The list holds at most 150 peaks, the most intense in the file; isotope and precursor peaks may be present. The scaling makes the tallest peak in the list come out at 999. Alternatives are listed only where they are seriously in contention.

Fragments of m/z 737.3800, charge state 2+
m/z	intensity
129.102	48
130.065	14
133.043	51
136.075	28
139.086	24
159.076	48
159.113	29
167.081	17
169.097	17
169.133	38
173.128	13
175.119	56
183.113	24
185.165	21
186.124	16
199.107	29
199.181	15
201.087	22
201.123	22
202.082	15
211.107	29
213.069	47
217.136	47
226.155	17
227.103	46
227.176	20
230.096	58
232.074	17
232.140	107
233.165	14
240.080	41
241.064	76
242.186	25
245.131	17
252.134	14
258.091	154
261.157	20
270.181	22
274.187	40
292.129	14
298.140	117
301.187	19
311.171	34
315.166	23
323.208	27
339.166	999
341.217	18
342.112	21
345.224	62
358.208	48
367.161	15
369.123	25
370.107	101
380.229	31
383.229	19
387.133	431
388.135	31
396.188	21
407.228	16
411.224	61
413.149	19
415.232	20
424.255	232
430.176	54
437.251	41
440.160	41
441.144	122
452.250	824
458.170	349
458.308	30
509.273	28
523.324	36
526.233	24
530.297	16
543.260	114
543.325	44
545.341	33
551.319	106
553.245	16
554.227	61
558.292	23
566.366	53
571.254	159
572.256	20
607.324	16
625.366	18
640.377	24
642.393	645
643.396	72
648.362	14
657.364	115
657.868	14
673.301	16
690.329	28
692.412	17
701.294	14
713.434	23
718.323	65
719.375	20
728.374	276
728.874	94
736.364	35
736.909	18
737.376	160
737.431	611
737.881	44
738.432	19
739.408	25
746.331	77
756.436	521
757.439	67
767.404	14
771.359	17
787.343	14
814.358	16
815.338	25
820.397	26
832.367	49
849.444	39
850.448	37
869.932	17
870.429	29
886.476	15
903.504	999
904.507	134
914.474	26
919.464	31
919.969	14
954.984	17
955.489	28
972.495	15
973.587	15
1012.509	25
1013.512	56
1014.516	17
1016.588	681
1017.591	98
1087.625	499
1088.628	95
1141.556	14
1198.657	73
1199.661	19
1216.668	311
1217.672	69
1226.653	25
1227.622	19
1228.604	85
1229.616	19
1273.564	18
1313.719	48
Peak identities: 903.504 = y8+; 1016.588 = y9+; 642.393 = y6+; 756.436 = y7+; 1087.625 = y10+; 387.133 = b3+; 458.170 = b4+; 1216.668 = y11+; 728.374 = precursor-H2O++; 737.376 = precursor++; 571.254 = b5+; 258.091 = b2+; 904.507 = y8+ 13C; 298.140 = internal PEA; 657.364 = y12++; 543.260 = a5+; 232.140 = y2+; 1017.591 = y9+ 13C; 1088.628 = y10+ 13C; 728.874 = precursor-H2O++ 13C; 1198.657 = y11-H2O+; 643.396 = y6+ 13C; 1217.672 = y11+ 13C; 757.439 = y7+ 13C; 718.323 = b6+; 345.224 = y3+; 411.224 = internal PEAL; 230.096 = a2+; 175.119 = y1+; 430.176 = a4+; 133.043 = a1+; 832.367 = b7+; 1313.719 = y12+; 227.103 = internal PE; 737.881 = precursor++ 13C; 440.160 = b4-H2O+; 240.080 = b2-H2O+; 545.341 = y5+; 388.135 = b3+ 13C; 458.308 = y4+; 199.107 = internal PE-CO; 690.329 = a6+; 815.338 = b7-NH3+; 739.408 = y7-NH3+; 369.123 = b3-H2O+; 183.113 = internal SL-H2O; 558.292 = internal PEALF; 201.087 = internal EA; 201.123 = internal SL; 572.256 = b5+ 13C; 261.157 = internal LF; 227.176 = internal LI; 1199.661 = y11-H2O+ 13C; 625.366 = y6-NH3+; 553.245 = b5-H2O+; 814.358 = b7-H2O+; 886.476 = y8-NH3+; 199.181 = internal LI-CO; 233.165 = internal LF-CO; 657.868 = y12++ 13C; 648.362 = y12-H2O++; 173.128 = internal SL-CO
Interpretation: C[+57.0215]PEALFNPSLIGR, 0.99
Modified residues: carbamidomethylation on C1; Chemical formula: C65H104N18O19S; Precursor mass error: +0.6 ppm; Explained intensity: 59%; Bonds covered: 12 of 12; From protein: Actin-2 (ACT2, Q4YU79); Taxon: Plasmodium berghei; Measured neutral mass: 1472.745 Da; Order not fixed by the main ion series: none

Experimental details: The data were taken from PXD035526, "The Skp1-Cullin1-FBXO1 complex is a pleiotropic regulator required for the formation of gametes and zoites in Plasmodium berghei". The sample was obtained from Plasmodium berghei anka. Sample conditions: strain: ANKA; extract: anti-HA co-immunoprecipitation.